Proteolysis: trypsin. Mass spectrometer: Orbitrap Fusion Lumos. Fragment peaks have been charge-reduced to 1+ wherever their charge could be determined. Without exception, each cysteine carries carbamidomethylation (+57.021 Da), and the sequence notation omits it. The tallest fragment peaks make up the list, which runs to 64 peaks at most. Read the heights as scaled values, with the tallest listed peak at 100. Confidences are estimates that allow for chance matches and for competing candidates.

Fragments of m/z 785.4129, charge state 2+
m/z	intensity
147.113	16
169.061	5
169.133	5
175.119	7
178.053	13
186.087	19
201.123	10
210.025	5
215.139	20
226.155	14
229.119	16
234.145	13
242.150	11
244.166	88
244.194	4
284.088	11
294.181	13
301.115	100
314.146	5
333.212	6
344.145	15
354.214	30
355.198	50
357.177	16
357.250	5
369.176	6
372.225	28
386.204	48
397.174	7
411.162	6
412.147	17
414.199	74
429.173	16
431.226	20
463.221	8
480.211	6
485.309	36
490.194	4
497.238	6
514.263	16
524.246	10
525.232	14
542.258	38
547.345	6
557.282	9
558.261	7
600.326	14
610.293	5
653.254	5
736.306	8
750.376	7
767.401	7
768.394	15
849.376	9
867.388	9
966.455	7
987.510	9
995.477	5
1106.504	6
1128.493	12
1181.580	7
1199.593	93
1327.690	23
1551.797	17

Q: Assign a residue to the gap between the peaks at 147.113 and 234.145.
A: Gap 87.032: serine (S), residue mass 87.032.

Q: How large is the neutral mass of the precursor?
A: 1568.811 Da = 2 × (m/z − 1.00728).

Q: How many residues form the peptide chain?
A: It has 14 residues.

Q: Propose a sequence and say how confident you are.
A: EIKPN(deam)GGYYTLVSK (confident)

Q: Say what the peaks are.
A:
147.113	y1
215.139	a2
234.145	y2
333.212	y3
547.345	y5
987.510	y9
1106.504	b10-H2O
1181.580	y11-H2O
1199.593	y11
1327.690	y12

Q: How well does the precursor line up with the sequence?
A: From the calculated m/z, 785.4116, an error of +1.7 ppm follows.

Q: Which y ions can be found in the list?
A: y1, y2, y3, y5, y9, y11 and y12.